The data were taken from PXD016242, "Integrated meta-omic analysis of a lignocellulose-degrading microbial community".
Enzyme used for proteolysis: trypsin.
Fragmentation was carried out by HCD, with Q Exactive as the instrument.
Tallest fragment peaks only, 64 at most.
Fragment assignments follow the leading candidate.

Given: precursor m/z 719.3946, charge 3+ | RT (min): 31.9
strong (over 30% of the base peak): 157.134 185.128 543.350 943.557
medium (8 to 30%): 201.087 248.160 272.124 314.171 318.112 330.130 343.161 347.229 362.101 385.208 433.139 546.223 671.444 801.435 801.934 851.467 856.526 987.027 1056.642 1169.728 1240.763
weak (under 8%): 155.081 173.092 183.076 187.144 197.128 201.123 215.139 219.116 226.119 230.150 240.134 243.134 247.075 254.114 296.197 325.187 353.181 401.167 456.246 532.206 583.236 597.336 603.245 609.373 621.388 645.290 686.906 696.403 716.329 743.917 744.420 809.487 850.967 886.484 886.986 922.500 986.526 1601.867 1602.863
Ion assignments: 248.160 [y2], 347.229 [y3], 543.350 [y5], 671.444 [y6], 856.526 [y8], 943.557 [y9], 1056.642 [y10], 1169.728 [y11], 1240.763 [y12], 743.917 [y14(2+)], 1601.867 [y15], 801.435 [y15(2+)], 850.967 [y16(2+)], 886.484 [y17(2+)], 986.526 [y19(2+)], 185.128 [b2], 314.171 [b3], 385.208 [b4], 456.246 [b5], 230.150 [y2-H2O], 215.139 [y4-NH3(2+)], 157.134 [a2], 173.092 [int(EA-CO)], 183.076 [int(EA-H2O)], 197.128 [int(PV)], 201.087 [int(EA)], 201.123 [int(IS)], 243.134 [int(IE)], 247.075 [int(DM)], 254.114 [int(EAA-H2O)], 272.124 [int(EAA)], 296.197 [int(PVV)], 318.112 [int(DMA)], 330.130 [int(VN(+0.98)D)], 362.101 [int(N(+0.98)DM)], 401.167 [int(AVN(+0.98)D)], 433.139 [int(N(+0.98)DMA)], 744.420 [y14(2+) isotope], 801.934 [y15(2+) isotope], 851.467 [y16(2+) isotope], 886.986 [y17(2+) isotope], 987.027 [y19(2+) isotope], 1602.863 [y15 isotope]
Leading candidate: AIEAAVN(+0.98)DMALISGQKPVVTK
Estimated confidence: 0.95
Molecular formula: C94H162N24O31S
Monoisotopic mass: 2155.1559 Da
Error: +2.8 ppm
Backbone bonds with an ion: 15 of 20
Source protein: Large ribosomal subunit protein uL5 (rplE, A3DJI4)
Position in protein: 51-71
Precursor neutral mass: 2155.162 Da